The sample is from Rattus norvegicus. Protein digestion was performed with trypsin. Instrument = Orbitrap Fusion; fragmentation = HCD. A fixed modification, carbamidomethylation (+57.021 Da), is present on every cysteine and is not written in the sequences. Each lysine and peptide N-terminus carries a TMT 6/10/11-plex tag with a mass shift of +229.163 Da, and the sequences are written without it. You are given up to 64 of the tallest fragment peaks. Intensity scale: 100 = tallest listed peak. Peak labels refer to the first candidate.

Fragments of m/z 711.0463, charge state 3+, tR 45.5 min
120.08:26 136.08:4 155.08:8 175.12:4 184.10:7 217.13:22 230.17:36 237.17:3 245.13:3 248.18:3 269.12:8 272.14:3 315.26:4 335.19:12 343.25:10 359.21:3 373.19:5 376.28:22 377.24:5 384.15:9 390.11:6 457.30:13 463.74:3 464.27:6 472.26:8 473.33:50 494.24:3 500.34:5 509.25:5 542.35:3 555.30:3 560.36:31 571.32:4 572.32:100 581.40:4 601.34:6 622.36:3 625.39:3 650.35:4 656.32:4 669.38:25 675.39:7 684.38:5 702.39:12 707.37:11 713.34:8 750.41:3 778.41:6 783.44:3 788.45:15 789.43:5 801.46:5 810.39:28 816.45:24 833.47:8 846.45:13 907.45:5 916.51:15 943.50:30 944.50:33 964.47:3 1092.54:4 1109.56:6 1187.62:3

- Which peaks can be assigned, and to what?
  120.08: immonium F; 155.08: PG internal; 217.13: PF-28 internal; 230.17: tag ion; 237.17: y2^2+; 245.13: PF internal; 269.12: PGN internal; 315.26: a1; 343.25: b1; 373.19: PFQ internal; 376.28: y1; 384.15: PGND internal; 457.30: b2; 463.74: y7-17^2+; 472.26: y7^2+; 473.33: y2; 542.35: y3-18; 555.30: b3-17; 560.36: y3; 572.32: b3; 669.38: b4; 675.39: y4; 788.45: a5; 789.43: y5; 816.45: b5; 846.45: y6; 916.51: a6; 943.50: y7; 944.50: b6; 1187.62: y9

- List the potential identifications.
  LNDPFQPFPGNDSPK (99%)

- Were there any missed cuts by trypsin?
  Missed cleavages: none.

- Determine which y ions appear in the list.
  y1, y2, y3, y4, y5, y6, y7 and y9.

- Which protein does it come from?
  Epidermal growth factor receptor pathway substrate 15 (Eps15, A0A8I5YC99), residues 839 to 853.